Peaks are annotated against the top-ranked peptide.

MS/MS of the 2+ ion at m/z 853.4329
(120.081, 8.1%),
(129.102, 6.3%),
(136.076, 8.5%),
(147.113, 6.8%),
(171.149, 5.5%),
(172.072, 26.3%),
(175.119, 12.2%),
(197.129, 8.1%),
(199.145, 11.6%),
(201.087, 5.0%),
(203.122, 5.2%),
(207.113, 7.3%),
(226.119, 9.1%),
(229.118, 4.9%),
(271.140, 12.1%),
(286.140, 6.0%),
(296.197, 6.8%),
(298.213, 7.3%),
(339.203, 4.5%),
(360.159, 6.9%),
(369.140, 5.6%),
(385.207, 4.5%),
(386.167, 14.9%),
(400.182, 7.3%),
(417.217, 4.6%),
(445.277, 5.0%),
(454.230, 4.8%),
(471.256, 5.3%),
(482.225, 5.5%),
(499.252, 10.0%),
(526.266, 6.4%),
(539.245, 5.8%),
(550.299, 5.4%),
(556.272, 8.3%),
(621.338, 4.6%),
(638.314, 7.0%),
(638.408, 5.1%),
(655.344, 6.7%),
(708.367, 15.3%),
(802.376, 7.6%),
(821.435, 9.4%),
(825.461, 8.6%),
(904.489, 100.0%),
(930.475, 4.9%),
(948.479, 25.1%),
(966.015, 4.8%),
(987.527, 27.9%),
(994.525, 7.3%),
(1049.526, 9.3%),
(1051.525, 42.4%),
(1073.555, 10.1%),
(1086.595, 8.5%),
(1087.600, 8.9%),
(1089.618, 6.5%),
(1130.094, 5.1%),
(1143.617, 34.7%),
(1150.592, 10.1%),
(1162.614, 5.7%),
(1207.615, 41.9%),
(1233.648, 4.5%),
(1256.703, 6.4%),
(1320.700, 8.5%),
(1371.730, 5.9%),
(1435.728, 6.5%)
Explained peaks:
175.119  y1
550.299  y4
621.338  y5
708.367  y6
904.489  y8
1051.525  y9
526.266  y9^2+
1150.592  y10
1207.615  y11
1320.700  y12
1435.728  y13
172.072  b2
271.140  b3
386.167  b4
499.252  b5
556.272  b6
655.344  b7
802.376  b8
987.527  y9-64
1086.595  y10-64
1143.617  y11-64
1256.703  y12-64
1371.730  y13-64
369.140  b4-17
482.225  b5-17
539.245  b6-17
638.314  b7-17
471.256  a5
821.435  prec-64^2+
197.129  internal-PV
229.118  internal-DL
286.140  internal-DLG
385.207  internal-VDLG
417.217  internal-LGVM[+15.9949]
120.081  immonium F
1087.600  y10-64 isotope
Hits:
1. GNVDLGVM[+15.9949]PVSAFVER, probability 0.99
Formula: C74H120N20O24S
Theoretical neutral mass: 1704.8505 Da
Precursor mass error: +0.4 ppm
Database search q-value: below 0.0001
Protein: Threonine--tRNA ligase (thrS, Q0KBZ3)
Taxon: Cupriavidus necator
Measured neutral mass: 1704.851 Da
Order not shown by the fragments: G1-N2, P9-V10, F13-E15

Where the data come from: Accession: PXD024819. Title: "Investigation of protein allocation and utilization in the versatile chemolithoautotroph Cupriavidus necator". Material from Cupriavidus necator H16 was analysed. Experimental condition: strain: H16 (DSM 428); genome: GCA_000009285.2; material: whole cells; setting: chemostat steady state; medium: minimal medium, ammonium limitation (fructose carbon source); dilution rate: 0.20 per hour. Enzymatic digestion was performed using trypsin. Fragmentation was carried out by HCD, with Q Exactive HF as the instrument.